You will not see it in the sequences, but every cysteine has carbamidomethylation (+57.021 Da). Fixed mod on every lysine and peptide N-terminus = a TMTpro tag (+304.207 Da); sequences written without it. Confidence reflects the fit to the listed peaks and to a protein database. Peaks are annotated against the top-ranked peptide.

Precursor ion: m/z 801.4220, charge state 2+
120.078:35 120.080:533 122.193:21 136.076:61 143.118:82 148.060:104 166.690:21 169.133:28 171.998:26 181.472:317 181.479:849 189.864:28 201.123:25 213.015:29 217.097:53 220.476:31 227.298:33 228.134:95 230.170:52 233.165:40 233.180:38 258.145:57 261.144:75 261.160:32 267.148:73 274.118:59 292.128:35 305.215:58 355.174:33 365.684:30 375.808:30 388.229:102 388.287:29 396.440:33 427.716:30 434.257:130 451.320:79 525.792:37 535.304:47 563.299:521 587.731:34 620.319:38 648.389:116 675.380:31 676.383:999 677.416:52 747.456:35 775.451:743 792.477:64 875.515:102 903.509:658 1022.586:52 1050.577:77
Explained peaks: 148.06: y1+ +E | 261.14: y2+ +L | 434.26: b1+ +E | 563.30: b2+ +E | 676.38: b3+ +I | 775.45: b4+ +V | 903.51: b5+ +Q | 1050.58: b6+ +F | 535.30: a2+ | 648.39: a3+ | 747.46: a4+ | 875.52: a5+ | 1022.59: a6+ | 228.13: int(VQ) | 258.15: int(SGL) | 274.12: int(FSG-H2O) | 292.13: int(FSG) | 120.08: imm(F) | 305.22: tag ion
Candidates:
- EEIVQFFSGLE [high]
Modifications: only the fixed ones
Precursor error: -0.9 ppm
Cleavages seen: 8 of 10
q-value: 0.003
Cleavage: one end was not made by the enzyme
Order taken from the database: F7-G9

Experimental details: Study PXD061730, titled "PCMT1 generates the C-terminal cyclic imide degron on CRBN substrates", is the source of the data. The study covers Homo sapiens and Mus musculus. Experimental condition: run type: fraction series; material: hippocampus; tmt channels: wild type and Crbn knockout mice (4 each); fraction: 4. Peptides were produced with trypsin as the protease. Instrument: Orbitrap Eclipse (fragmentation by HCD).